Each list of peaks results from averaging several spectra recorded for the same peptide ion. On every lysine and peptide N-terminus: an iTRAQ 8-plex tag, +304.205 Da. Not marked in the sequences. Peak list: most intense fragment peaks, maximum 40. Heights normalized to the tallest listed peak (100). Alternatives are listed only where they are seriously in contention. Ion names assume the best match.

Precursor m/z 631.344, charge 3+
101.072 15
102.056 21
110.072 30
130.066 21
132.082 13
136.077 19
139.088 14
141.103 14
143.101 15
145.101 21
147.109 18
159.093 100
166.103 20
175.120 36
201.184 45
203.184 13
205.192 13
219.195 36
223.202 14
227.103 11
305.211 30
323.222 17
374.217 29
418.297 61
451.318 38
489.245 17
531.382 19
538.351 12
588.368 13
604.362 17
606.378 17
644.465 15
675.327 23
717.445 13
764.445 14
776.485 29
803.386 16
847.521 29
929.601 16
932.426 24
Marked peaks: 101.07 immonium Q, 102.06 immonium E, 159.09 immonium W, 175.12 y1+, 305.21 cleaved tag, 374.22 y3+, 418.30 b1+, 489.25 y4+, 588.37 b3-H2O+, 606.38 b3+, 675.33 y5+, 776.49 b5+, 803.39 y6+, 847.52 b6+, 932.43 y7+
Candidate: ITSLGAIEQWDAQR
Probability: 99%
Mods: only the fixed ones | Calculated monoisotopic mass: 1891.0106 Da | Bonds covered: 10 of 13 | Source protein: 2,3-diketo-L-gulonate reductase (dlgD, P37672) | Order taken from the database: T2-S3, L4-G5, A12-Q13

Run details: The sample was sourced from Escherichia coli. Fragmentation type: HCD.